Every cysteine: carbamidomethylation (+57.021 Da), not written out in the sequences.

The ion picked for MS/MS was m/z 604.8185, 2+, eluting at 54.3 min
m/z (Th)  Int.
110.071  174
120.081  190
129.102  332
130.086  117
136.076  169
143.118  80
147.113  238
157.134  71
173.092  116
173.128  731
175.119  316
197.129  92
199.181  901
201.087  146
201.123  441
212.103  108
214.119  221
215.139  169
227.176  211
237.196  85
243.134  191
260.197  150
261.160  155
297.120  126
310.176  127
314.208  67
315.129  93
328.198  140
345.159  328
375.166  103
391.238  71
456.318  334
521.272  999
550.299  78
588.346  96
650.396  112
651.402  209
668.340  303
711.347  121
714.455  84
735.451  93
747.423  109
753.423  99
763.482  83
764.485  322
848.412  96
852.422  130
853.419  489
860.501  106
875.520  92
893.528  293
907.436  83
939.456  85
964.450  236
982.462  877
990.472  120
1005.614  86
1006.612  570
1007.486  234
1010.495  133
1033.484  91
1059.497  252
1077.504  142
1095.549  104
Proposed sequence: LIEGQFPNYK (prob. 99%)
Mods: none; Elemental formula: C57H85N13O16; Matched intensity: 41%; Cleavages seen: 7 of 9; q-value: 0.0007; Observed mass: 1207.622 Da; Order not fixed by the main ion series: G4-Q5, P7-N8
Interpreted peaks:
* 120.081 = Imm-F
* 129.102 = y1-H2O
* 130.086 = y1-NH3
* 136.076 = Imm-Y
* 147.113 = y1
* 199.181 = a2
* 227.176 = b2
* 297.120 = EGQ-H2O internal
* 310.176 = y2
* 315.129 = EGQ internal
* 375.166 = PNY internal
* 521.272 = y4
* 668.340 = y5
* 853.419 = y7
* 964.450 = y8-H2O
* 982.462 = y8
* 1095.549 = y9

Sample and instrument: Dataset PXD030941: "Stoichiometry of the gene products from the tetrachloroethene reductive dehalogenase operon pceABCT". Enzyme: trypsin. The peptides were measured on Orbitrap Exploris 480.